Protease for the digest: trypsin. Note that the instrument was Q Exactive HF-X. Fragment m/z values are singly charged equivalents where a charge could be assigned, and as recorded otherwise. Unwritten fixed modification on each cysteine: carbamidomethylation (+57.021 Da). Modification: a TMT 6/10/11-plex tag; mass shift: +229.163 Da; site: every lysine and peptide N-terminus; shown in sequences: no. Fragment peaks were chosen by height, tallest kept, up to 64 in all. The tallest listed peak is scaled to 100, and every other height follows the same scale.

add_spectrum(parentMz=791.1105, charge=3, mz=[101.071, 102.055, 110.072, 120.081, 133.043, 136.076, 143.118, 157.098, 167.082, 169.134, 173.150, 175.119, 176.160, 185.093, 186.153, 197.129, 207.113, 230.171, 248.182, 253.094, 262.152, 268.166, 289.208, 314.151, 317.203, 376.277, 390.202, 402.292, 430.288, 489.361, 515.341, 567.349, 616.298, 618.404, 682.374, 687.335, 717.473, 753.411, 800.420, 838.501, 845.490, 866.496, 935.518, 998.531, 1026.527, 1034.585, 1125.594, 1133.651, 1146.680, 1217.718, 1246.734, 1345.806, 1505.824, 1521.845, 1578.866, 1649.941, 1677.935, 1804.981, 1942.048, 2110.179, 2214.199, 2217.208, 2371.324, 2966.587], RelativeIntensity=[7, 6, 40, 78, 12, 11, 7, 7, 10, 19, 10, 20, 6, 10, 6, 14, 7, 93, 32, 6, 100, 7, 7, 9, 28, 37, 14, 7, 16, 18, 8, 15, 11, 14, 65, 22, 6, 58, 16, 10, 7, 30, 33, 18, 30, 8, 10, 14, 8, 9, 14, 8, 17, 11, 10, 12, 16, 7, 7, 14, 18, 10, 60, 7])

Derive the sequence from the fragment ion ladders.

Precursor neutral mass is 2370.310 Da (m/z 791.1105, charge state 3+).

y ladder as read from the C-terminus, with water plus a proton (19.018) as the base:
y1 175.119: +156.101 = R
y2 262.152: +87.033 = S
y(n) 1133.651: +871.499 = a gap that this step does not resolve
y(n) 1246.734: +113.083 = L/I
y(n) 1345.806: +99.072 = V
y(n) 1505.824: +160.018 = C(+57.02)
y(n) 1804.981: +299.157 = a gap consistent with L/I + W
y(n) 1942.048: +137.067 = H
The last y ion falls 429.27 short of MH+, which corresponds to a gap consistent with L/I + S, or T + V, after taking off the terminal +229.16

The b series goes from the N-terminus, and its starting value is a proton (1.007):
b1 317.203: +316.196 = S with the terminal +229.16
b2 430.288: +113.085 = L/I
b3 567.349: +137.061 = H
b4 682.374: +115.025 = D
b5 753.411: +71.037 = A
b6 866.496: +113.085 = L/I
b7 1026.527: +160.031 = C(+57.02)
b8 1125.594: +99.067 = V
b(n) 2110.179: +984.585 = a gap that this step does not resolve
MH+ minus water minus the last b ion: 243.13 = a gap consistent with R + S

Sequence with mass gaps: SLHDALCVL[gap 871.499]SR. Mass does not tell L from I, so L stands for either.

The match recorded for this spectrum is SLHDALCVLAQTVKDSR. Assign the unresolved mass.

871.499 = AQTVK[+229.1629]D (calculated 871.497)
Whole peptide: calculated 2370.310 Da, measured 2370.310.

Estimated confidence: 99%
Matched peaks:
101.071 imm Q
110.072 imm H
133.043 imm C(cam)
175.119 y1
230.171 intact tag
253.094 HD internal
262.152 y2
289.208 a1
317.203 b1
402.292 a2
430.288 b2
567.349 b3
682.374 b4
753.411 b5
838.501 a6
845.490 y13 2+
866.496 b6
998.531 a7
1026.527 b7
1125.594 b8
1133.651 y8
1246.734 y9
1345.806 y10
1505.824 y11
1804.981 y14
1942.048 y15
2110.179 b15
2371.324 parent